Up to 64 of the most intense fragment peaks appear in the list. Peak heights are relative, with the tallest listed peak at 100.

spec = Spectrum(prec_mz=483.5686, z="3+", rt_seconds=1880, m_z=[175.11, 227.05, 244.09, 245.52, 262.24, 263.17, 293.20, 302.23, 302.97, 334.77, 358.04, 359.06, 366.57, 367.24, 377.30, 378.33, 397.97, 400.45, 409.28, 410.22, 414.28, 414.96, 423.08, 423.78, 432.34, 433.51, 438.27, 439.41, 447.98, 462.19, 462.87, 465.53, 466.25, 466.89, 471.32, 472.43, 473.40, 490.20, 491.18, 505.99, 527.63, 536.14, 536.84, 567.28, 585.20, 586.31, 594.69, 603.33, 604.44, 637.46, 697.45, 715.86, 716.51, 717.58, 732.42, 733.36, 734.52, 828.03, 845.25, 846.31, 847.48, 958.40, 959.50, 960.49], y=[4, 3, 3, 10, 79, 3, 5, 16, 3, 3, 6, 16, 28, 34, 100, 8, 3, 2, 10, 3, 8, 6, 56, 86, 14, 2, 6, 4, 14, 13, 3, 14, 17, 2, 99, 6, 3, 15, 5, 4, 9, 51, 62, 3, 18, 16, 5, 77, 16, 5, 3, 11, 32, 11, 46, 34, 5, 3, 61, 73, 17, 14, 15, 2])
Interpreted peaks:
y1: 175.11
y2: 262.24
y3: 377.30
y4: 490.20
y5: 603.33
y5++: 302.23
y6: 716.51
y7++: 432.34
y8++: 505.99
b4: 438.27
b5: 585.20
b6: 732.42
b6++: 366.57
b7: 845.25
b7++: 423.08
b8: 958.40
b9++: 536.14
b11++: 637.46
y2-H2O: 244.09
b5-H2O: 567.28
y6++ or y3-H2O: 359.06
y3 13C: 378.33
y4 13C: 491.18
y5 13C: 604.44
y6 13C: 717.58
Rank 1: HGENFM[Oxidation]ILLDSR as its M+1 isotope
Assignment confidence: 0.75
Close rivals: HGEN[Deamidated]FM[Oxidation]ILLDSR (0.10)
Protein match: Small ribosomal subunit protein uS4 (rpsD, P21466); Protein positions: 82-93; Organism: Bacillus subtilis

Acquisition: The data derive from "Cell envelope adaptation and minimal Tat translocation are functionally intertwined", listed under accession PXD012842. Organism: Bacillus subtilis subsp. subtilis. Digestion enzyme: trypsin. MS/MS on LTQ Orbitrap, fragmentation by CID. Fragment masses are of low resolution, good to about 0.5 m/z.